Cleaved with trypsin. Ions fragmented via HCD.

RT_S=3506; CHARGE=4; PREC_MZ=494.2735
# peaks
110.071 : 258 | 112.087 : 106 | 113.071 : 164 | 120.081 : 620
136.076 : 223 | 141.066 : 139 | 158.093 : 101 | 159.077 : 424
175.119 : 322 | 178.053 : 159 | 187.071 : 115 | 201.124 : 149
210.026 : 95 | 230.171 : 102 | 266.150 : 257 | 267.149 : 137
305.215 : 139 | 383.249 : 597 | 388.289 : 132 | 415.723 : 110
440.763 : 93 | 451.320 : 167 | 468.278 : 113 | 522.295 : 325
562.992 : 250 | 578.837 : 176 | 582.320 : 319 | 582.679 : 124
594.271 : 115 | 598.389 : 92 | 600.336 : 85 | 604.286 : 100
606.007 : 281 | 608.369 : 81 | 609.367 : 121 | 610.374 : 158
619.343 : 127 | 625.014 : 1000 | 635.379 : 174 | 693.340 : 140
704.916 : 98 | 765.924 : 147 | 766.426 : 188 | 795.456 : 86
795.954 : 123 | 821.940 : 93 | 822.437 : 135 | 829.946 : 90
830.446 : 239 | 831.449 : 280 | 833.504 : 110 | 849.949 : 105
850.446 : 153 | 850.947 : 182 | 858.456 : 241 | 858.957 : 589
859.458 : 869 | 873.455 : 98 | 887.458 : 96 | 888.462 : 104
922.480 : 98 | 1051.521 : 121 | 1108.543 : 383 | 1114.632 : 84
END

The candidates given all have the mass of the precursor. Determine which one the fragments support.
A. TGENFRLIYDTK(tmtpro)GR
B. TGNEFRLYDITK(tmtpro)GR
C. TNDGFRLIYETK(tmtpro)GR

Answer: A, TGENFRLIYDTK(tmtpro)GR.

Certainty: 0.99
Peak assignments:
112.087  imm(R-NH3)
120.081  imm(F)
136.076  imm(Y)
141.066  b2-H2O
158.093  y1-NH3
159.077  b2
175.119  y1
305.215  intact tag
383.249  y4²⁺
440.763  y5²⁺
522.295  y6²⁺
562.992  y11³⁺
578.837  y7²⁺
606.007  y12³⁺
625.014  y13³⁺
635.379  y8²⁺
704.916  y9-NH3²⁺